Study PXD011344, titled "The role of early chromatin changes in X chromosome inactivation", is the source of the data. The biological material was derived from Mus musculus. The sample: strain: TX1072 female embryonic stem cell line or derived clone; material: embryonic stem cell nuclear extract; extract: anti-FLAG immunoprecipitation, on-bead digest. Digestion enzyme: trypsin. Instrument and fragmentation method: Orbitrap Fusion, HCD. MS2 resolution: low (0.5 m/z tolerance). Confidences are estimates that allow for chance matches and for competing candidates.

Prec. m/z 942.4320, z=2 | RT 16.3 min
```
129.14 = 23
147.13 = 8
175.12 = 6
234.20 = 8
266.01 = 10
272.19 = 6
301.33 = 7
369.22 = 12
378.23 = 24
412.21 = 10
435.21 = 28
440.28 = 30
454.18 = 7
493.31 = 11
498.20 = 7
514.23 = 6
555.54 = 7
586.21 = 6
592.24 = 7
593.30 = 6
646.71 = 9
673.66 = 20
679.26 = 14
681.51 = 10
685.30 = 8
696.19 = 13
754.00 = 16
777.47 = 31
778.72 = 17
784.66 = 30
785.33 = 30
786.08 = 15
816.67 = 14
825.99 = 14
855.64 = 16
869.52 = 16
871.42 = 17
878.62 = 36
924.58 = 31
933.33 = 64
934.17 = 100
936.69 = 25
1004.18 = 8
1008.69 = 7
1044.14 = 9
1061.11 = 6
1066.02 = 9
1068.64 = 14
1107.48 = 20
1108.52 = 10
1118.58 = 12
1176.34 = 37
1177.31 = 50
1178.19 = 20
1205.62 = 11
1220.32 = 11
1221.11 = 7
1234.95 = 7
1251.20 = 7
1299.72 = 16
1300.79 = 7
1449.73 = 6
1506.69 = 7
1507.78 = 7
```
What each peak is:
y1	147.13
y2	234.20
y4	378.23
y5	493.31
y6	592.24
y7	679.26
y11	1107.48
y15	1449.73
b3	435.21
b7	777.47
b11	1205.62
b14	1506.69
b14^2	754.00
b16^2	825.99
b17^2	869.52
a1 or y1-H2O	129.14
prec-H2O^2	933.33
y11 iso1	1108.52
b14 iso1	1507.78
Call: RYDGGLDSGFHSVDSGSK
Certainty: 99%
Theoretical neutral mass: 1882.8446 Da
Error: +2.6 ppm
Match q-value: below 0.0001
Residues the ladder does not order: R1-D3, G4-D7, S8-H11, S15-G16